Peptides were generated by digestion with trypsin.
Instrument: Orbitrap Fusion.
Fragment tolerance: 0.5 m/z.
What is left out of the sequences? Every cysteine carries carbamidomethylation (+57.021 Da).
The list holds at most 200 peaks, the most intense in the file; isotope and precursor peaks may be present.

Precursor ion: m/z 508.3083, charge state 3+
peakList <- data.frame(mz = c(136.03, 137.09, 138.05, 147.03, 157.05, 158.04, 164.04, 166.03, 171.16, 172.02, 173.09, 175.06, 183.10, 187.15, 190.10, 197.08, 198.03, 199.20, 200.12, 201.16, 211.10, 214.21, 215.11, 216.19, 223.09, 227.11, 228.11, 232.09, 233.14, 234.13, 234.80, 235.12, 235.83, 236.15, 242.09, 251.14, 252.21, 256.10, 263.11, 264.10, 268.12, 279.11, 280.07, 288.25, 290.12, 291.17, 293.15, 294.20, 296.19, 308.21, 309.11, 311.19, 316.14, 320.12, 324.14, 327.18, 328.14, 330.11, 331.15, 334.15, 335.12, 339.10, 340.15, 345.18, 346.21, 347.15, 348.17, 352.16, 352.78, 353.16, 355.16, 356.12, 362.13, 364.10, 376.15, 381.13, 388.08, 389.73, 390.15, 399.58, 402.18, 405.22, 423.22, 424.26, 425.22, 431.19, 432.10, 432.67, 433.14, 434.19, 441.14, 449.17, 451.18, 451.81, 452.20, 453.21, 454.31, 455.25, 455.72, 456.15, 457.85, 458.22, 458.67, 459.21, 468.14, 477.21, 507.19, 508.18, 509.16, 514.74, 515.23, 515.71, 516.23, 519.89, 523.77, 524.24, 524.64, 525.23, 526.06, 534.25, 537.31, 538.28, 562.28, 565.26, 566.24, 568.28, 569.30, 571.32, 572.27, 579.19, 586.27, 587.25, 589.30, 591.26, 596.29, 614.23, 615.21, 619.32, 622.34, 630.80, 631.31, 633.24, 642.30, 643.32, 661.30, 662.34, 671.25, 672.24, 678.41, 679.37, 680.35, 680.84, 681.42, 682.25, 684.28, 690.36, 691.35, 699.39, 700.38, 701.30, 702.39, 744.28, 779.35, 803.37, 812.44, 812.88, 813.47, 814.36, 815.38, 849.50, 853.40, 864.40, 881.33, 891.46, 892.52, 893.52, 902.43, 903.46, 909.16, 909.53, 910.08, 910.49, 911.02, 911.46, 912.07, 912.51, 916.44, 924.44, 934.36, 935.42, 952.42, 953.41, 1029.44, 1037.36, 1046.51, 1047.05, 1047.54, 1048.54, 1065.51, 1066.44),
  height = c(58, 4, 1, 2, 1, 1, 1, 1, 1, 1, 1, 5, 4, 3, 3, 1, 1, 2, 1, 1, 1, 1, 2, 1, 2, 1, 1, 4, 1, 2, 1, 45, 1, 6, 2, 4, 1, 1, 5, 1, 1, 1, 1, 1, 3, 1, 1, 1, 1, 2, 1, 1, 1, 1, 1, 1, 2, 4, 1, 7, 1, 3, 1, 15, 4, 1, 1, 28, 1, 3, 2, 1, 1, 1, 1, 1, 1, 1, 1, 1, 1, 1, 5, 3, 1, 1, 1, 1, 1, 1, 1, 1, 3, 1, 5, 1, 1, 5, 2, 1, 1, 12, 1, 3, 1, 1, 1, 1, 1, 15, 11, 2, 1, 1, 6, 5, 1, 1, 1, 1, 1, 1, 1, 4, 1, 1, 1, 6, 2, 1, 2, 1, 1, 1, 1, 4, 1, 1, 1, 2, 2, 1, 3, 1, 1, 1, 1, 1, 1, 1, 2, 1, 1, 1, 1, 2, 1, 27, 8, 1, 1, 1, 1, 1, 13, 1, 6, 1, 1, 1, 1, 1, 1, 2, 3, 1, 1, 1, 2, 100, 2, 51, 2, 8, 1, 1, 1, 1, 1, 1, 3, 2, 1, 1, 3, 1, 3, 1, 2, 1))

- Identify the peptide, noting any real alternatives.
  YVTLHPLGALIIGR, confident

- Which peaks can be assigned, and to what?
  imm(Y) at 136.03 | y1 at 175.06 | y2 at 232.09 | a2 at 235.12 | b2 at 263.11 | y3 at 345.18 | y9++ at 455.25 | y4 at 458.22 | y10-H2O++ at 514.74 | y10++ at 523.77 | y5 at 571.32 | y5 isotope at 572.27 | a5 at 586.27 | b5 at 614.23 | b5 isotope at 615.21 | y12++ at 630.80 | y6 at 642.30 | y6 isotope at 643.32 | y7 at 699.39 | y7 isotope at 700.38 | y8 at 812.44 | y9-NH3 at 892.52 | y9-NH3 isotope at 893.52 | y9 at 909.53 | b9 at 952.42 | b9 isotope at 953.41 | y10 at 1046.51

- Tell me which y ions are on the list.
  y1, y2, y3, y4, y5, y6, y7, y8, y9, y10 and y12.

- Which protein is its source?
  Orotate phosphoribosyltransferase (pyrE, Q112A1), residues 55 to 68.

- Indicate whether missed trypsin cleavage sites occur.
  No site was missed.

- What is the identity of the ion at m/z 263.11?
  m/z 263.11 is due to b2, that is, the first 2 residues (YV), charge 1+.